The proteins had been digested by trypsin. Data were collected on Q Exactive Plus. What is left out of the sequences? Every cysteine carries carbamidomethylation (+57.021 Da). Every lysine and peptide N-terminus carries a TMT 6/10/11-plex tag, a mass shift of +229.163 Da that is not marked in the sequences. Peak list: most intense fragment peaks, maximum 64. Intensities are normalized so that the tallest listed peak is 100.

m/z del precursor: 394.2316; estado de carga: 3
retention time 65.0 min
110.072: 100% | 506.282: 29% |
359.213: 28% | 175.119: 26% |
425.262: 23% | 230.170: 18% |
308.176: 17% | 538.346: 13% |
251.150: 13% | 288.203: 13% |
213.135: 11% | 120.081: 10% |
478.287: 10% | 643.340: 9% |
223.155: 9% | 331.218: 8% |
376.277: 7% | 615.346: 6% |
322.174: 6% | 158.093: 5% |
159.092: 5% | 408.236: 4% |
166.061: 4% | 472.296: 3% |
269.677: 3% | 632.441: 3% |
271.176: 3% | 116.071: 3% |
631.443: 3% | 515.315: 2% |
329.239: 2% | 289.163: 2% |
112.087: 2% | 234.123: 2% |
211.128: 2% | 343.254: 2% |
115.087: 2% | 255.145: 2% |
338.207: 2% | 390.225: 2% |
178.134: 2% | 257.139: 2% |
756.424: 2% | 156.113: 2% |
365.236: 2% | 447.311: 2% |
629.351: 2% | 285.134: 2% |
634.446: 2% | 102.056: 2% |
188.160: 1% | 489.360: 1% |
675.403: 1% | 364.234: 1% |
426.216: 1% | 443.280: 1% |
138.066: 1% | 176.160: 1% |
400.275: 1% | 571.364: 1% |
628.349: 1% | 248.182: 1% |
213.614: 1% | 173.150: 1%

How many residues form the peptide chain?
Number of residues: 7.

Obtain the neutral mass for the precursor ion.
1179.673 Da, i.e. (m/z − 1.00728) × 3.

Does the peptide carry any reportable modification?
No modifications to list.

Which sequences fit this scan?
{"EFHLHLR": "fairly confident"}

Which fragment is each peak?
102.056 is E immonium | 110.072 is H immonium | 112.087 is R-17 immonium | 120.081 is F immonium | 158.093 is y1-17 | 175.119 is y1 | 213.135 is y3^2 | 223.155 is int. HL-28 | 230.170 is whole tag | 251.150 is int. HL | 257.139 is int. FH-28 | 269.677 is y4^2 | 271.176 is y2-17 | 285.134 is int. FH | 288.203 is y2 | 322.174 is b3^2 | 331.218 is a1 | 338.207 is y5^2 | 359.213 is b1 | 364.234 is int. LHL | 408.236 is y3-17 | 425.262 is y3 | 478.287 is a2 | 506.282 is b2 | 538.346 is y4 | 615.346 is a3 | 643.340 is b3 | 675.403 is y5 | 756.424 is b4

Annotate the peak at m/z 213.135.
m/z 213.135 is labelled y3^2, which refers to the last 3 residues (HLR), charge 2+.

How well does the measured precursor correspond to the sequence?
The m/z calculates to 394.2311, so the error is +1.2 ppm.